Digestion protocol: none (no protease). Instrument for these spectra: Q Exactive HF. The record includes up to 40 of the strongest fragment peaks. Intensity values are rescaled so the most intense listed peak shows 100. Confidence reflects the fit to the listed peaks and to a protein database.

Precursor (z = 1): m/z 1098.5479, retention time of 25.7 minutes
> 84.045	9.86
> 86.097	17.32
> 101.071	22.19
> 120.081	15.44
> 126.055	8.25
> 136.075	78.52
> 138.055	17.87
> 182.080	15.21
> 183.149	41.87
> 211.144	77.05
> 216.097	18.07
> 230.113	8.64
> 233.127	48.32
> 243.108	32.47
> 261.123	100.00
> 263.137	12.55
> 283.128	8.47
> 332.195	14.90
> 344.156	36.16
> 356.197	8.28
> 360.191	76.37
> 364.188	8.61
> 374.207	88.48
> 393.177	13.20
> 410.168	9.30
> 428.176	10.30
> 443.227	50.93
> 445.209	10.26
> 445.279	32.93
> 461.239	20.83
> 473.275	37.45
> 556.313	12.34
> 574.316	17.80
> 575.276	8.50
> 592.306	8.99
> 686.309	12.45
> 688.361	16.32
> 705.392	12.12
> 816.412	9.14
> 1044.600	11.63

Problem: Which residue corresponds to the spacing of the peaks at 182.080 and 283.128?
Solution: The residue matching the gap of 101.048 is threonine (T), residue mass 101.048.

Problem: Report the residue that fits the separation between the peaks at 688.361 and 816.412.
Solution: Delta = 128.051; match: glutamine (Q) (residue mass 128.059).

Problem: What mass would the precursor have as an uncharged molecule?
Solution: 1097.541 Da = 1 × (m/z − 1.00728).

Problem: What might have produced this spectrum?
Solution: LPYVTNQTY
Confidence in the match: 0.99
Also possible: none close

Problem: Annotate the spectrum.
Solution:
m/z 84.045: immonium Q-NH3
m/z 86.097: immonium L/I
m/z 101.071: immonium Q
m/z 136.075: immonium Y
m/z 182.080: y1
m/z 183.149: a2
m/z 211.144: b2
m/z 283.128: y2
m/z 344.156: internal-TNQ
m/z 360.191: internal-PYV
m/z 364.188: internal-YVT
m/z 374.207: b3
m/z 393.177: y3-H2O
m/z 443.227: internal-VTNQ
m/z 445.279: a4
m/z 461.239: internal-PYVT
m/z 473.275: b4
m/z 556.313: b5-H2O
m/z 574.316: b5
m/z 575.276: internal-PYVTN
m/z 688.361: b6
m/z 816.412: b7